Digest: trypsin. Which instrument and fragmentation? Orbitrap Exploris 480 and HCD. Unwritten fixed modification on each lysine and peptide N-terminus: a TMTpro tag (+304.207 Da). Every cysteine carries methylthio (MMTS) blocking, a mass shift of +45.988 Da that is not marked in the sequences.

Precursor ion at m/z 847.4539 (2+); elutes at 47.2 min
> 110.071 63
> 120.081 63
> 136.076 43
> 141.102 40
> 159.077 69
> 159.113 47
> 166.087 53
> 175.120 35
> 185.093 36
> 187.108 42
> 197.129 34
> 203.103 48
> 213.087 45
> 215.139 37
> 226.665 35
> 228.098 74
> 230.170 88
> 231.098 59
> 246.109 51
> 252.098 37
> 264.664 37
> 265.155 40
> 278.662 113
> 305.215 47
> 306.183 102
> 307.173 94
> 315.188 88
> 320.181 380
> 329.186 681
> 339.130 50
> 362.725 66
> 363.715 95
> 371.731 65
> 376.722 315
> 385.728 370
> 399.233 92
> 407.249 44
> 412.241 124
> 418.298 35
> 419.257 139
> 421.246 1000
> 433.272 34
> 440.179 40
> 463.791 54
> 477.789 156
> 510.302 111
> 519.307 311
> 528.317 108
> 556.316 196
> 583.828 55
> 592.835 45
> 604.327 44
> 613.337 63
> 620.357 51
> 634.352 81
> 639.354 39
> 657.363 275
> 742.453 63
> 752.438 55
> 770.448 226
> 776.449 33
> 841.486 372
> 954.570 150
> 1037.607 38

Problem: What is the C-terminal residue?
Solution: Phenylalanine, symbol F.

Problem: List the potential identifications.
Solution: {"NHTLALTETGSVF": "99%"}

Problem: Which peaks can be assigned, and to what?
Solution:
b5: 841.49
b7-H2O 2+: 519.31
b3: 657.36
b4: 770.45
b2: 556.32
b6 2+: 477.79
b6: 954.57
b1: 419.26
b7 2+: 528.32
b9-H2O 2+: 634.35
int TGS-H2O: 228.10
a4: 742.45
imm(H): 110.07
imm(F): 120.08
b8-H2O 2+: 583.83
b4-H2O: 752.44
y1: 166.09
int TGS: 246.11
intact tag: 305.22
b8 2+: 592.84
y2: 265.16
b3-H2O: 639.35
b7-H2O: 1037.61

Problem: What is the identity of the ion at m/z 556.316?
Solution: m/z 556.316 is b2: the first 2 residues (NH), charge 1+.